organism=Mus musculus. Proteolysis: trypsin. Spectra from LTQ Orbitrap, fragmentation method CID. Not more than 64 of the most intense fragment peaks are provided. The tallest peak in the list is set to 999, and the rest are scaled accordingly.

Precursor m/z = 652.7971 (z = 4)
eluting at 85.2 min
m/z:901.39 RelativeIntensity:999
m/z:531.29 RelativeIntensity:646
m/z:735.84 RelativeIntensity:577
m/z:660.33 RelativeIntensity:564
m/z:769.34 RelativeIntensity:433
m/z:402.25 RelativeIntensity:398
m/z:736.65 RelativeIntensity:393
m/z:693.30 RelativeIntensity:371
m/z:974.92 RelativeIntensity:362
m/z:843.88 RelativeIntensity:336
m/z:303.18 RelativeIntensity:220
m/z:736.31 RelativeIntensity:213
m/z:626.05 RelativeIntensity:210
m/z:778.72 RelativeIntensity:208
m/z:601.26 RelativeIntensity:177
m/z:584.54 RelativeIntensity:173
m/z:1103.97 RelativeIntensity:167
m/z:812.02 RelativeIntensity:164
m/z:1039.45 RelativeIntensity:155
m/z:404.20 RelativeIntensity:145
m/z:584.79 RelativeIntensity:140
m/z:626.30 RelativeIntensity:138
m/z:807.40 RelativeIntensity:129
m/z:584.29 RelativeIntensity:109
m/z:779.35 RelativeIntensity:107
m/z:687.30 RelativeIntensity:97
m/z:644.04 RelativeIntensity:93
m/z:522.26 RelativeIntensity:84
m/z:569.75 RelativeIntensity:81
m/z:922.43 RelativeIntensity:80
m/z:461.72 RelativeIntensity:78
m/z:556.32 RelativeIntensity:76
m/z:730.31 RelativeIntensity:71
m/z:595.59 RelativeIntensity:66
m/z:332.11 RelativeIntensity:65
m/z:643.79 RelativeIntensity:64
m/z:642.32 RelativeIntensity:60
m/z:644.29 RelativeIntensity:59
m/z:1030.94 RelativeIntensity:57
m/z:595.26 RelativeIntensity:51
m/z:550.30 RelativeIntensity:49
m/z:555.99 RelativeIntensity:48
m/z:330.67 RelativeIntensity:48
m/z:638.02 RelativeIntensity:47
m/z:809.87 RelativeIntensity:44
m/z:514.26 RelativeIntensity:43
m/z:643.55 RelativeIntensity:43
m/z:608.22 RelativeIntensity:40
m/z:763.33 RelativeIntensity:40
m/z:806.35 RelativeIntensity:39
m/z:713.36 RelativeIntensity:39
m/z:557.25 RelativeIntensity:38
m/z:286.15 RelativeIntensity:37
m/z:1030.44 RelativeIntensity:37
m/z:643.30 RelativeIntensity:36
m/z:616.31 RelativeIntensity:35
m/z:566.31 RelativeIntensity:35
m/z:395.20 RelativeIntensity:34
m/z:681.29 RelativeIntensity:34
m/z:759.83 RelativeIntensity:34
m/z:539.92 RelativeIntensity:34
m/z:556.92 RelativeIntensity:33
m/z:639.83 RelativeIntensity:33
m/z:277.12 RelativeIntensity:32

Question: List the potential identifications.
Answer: HIGELYSNSQHGFSEDFEEVQR 0.99

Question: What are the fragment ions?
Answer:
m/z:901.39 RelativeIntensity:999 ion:b16(2+)
m/z:531.29 RelativeIntensity:646 ion:y4
m/z:735.84 RelativeIntensity:577 ion:b13(2+)
m/z:660.33 RelativeIntensity:564 ion:y5
m/z:769.34 RelativeIntensity:433 ion:b20(3+)
m/z:402.25 RelativeIntensity:398 ion:y3
m/z:736.65 RelativeIntensity:393 ion:b19(3+) 13C
m/z:693.30 RelativeIntensity:371 ion:b18(3+)
m/z:974.92 RelativeIntensity:362 ion:b17(2+)
m/z:843.88 RelativeIntensity:336 ion:b15(2+)
m/z:303.18 RelativeIntensity:220 ion:y2
m/z:736.31 RelativeIntensity:213 ion:b19(3+)
m/z:626.05 RelativeIntensity:210 ion:unassigned
m/z:778.72 RelativeIntensity:208 ion:unassigned
m/z:601.26 RelativeIntensity:177 ion:b16(3+)
m/z:584.54 RelativeIntensity:173 ion:unassigned
m/z:1103.97 RelativeIntensity:167 ion:b19(2+)
m/z:812.02 RelativeIntensity:164 ion:b21(3+)
m/z:1039.45 RelativeIntensity:155 ion:b18(2+)
m/z:404.20 RelativeIntensity:145 ion:y6(2+)
m/z:584.79 RelativeIntensity:140 ion:unassigned
m/z:626.30 RelativeIntensity:138 ion:unassigned
m/z:807.40 RelativeIntensity:129 ion:y6
m/z:584.29 RelativeIntensity:109 ion:unassigned
m/z:779.35 RelativeIntensity:107 ion:b14(2+)
m/z:687.30 RelativeIntensity:97 ion:unassigned
m/z:644.04 RelativeIntensity:93 ion:unassigned
m/z:522.26 RelativeIntensity:84 ion:unassigned
m/z:569.75 RelativeIntensity:81 ion:y9(2+)
m/z:922.43 RelativeIntensity:80 ion:y7
m/z:461.72 RelativeIntensity:78 ion:y7(2+)
m/z:556.32 RelativeIntensity:76 ion:unassigned
m/z:730.31 RelativeIntensity:71 ion:unassigned
m/z:595.59 RelativeIntensity:66 ion:unassigned
m/z:332.11 RelativeIntensity:65 ion:SED internal
m/z:643.79 RelativeIntensity:64 ion:unassigned
m/z:642.32 RelativeIntensity:60 ion:y5-H2O
m/z:644.29 RelativeIntensity:59 ion:unassigned
m/z:1030.94 RelativeIntensity:57 ion:b18-NH3(2+)
m/z:595.26 RelativeIntensity:51 ion:unassigned
m/z:550.30 RelativeIntensity:49 ion:b5
m/z:555.99 RelativeIntensity:48 ion:unassigned
m/z:330.67 RelativeIntensity:48 ion:y5(2+)
m/z:638.02 RelativeIntensity:47 ion:unassigned
m/z:809.87 RelativeIntensity:44 ion:unassigned
m/z:514.26 RelativeIntensity:43 ion:y4-NH3
m/z:643.55 RelativeIntensity:43 ion:unassigned
m/z:608.22 RelativeIntensity:40 ion:unassigned
m/z:763.33 RelativeIntensity:40 ion:unassigned
m/z:806.35 RelativeIntensity:39 ion:unassigned
m/z:713.36 RelativeIntensity:39 ion:b6
m/z:557.25 RelativeIntensity:38 ion:unassigned
m/z:286.15 RelativeIntensity:37 ion:y2-NH3
m/z:1030.44 RelativeIntensity:37 ion:b18-H2O(2+)
m/z:643.30 RelativeIntensity:36 ion:y5-NH3
m/z:616.31 RelativeIntensity:35 ion:unassigned
m/z:566.31 RelativeIntensity:35 ion:unassigned
m/z:395.20 RelativeIntensity:34 ion:y6-H2O(2+)
m/z:681.29 RelativeIntensity:34 ion:unassigned
m/z:759.83 RelativeIntensity:34 ion:unassigned
m/z:539.92 RelativeIntensity:34 ion:unassigned
m/z:556.92 RelativeIntensity:33 ion:unassigned
m/z:639.83 RelativeIntensity:33 ion:unassigned
m/z:277.12 RelativeIntensity:32 ion:FE internal

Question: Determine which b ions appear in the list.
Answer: b5, b6, b13, b14, b15, b16, b17, b18, b19, b20 and b21.

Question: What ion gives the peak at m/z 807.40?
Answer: m/z 807.40, ion y6, the last 6 residues (FEEVQR), charge 1+.

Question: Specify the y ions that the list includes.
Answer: y2, y3, y4, y5, y6, y7 and y9.

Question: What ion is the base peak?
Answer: The annotation at m/z 901.39 is b16(2+), which stands for the first 16 residues (HIGELYSNSQHGFSED), charge 2+.